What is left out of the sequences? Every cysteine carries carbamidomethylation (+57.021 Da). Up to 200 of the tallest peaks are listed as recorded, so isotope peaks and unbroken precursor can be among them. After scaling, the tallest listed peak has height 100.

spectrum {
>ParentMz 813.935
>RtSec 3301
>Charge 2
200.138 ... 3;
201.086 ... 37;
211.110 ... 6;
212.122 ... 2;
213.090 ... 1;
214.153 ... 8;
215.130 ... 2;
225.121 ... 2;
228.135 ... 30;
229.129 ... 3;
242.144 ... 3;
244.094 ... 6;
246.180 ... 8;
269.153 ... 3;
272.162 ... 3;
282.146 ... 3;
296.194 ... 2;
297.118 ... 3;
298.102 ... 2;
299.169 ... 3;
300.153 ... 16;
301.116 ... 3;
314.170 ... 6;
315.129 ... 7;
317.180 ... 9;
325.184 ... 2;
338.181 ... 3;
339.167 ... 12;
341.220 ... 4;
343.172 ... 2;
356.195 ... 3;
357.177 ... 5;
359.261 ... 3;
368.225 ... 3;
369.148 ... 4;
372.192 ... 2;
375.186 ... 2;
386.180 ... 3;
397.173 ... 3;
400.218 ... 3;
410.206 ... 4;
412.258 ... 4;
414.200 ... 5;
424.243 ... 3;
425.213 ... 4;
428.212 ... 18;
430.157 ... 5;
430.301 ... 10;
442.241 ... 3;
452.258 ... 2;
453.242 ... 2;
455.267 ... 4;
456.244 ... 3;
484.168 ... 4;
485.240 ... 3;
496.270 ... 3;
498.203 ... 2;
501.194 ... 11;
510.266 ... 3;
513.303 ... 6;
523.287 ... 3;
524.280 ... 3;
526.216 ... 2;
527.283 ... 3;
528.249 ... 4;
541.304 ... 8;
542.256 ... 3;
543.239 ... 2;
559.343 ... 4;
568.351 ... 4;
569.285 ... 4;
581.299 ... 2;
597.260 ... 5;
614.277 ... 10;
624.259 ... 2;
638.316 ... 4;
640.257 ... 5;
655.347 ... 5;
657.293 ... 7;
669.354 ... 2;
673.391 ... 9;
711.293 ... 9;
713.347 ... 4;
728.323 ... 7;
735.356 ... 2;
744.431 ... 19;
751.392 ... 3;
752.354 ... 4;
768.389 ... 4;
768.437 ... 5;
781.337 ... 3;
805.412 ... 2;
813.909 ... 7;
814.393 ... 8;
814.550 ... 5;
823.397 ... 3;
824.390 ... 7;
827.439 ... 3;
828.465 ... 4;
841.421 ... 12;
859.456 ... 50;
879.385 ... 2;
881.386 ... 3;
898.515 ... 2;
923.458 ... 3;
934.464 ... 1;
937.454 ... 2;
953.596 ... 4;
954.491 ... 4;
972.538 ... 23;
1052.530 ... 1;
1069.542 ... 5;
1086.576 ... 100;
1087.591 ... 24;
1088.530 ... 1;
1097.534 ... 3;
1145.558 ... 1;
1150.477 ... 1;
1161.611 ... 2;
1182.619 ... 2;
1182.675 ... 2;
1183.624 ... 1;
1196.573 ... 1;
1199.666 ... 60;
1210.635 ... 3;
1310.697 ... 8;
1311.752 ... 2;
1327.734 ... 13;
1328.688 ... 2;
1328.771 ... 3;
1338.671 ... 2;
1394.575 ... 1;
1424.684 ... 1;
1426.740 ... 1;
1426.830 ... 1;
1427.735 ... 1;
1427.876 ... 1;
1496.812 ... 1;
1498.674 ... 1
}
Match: AEVQINIDANEAIVK - almost certain, 99%
Modified residues: none
Cleavages seen: 12 of 14
Observed mass: 1625.855 Da
Peak annotations: int(VQ-CO) = 200.138; b2 = 201.086; int(VQ) = 228.135; int(NE) = 244.094; y2 = 246.180; a3 = 272.162; b3-H2O = 282.146; int(ANE-H2O) = 297.118; b3 = 300.153; int(DAN) = 301.116; int(EAI) = 314.170; int(ANE) = 315.129; int(EVQ-H2O) = 339.167; int(VQI) = 341.220; int(QIN) = 356.195; int(EVQ) = 357.177; y3 = 359.261; a4 = 400.218; b4-H2O = 410.206; int(NIDA) = 414.200; b4 = 428.212; int(DANE) = 430.157; y4 = 430.301; int(INID) = 456.244; a5 = 513.303; b5-H2O = 523.287; b5-NH3 = 524.280; b5 = 541.304; y5 = 559.343; b6-NH3 = 638.316; b6 = 655.347; y6 = 673.391; y7 = 744.431; b7-NH3 = 751.392; b7 = 768.437; p-NH3²⁺ = 805.412; y8 = 859.456; b9-NH3 = 937.454; b9 = 954.491; y9 = 972.538; y10-NH3 = 1069.542; y10 = 1086.576; y11-NH3 = 1182.619; y11-NH3 isotope = 1183.624; y11 = 1199.666; y12-NH3 = 1310.697; y12 = 1327.734

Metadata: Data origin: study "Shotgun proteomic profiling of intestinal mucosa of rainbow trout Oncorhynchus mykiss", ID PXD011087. Taxon: Oncorhynchus mykiss. Sample conditions: material: posterior intestinal mucosa; treatment: Yersinia ruckeri biotype 2 (A7959-11) bath exposure; time: 3 days post exposure; extract: FASP tryptic digest. Digestion: trypsin. Spectrometer: TripleTOF 5600.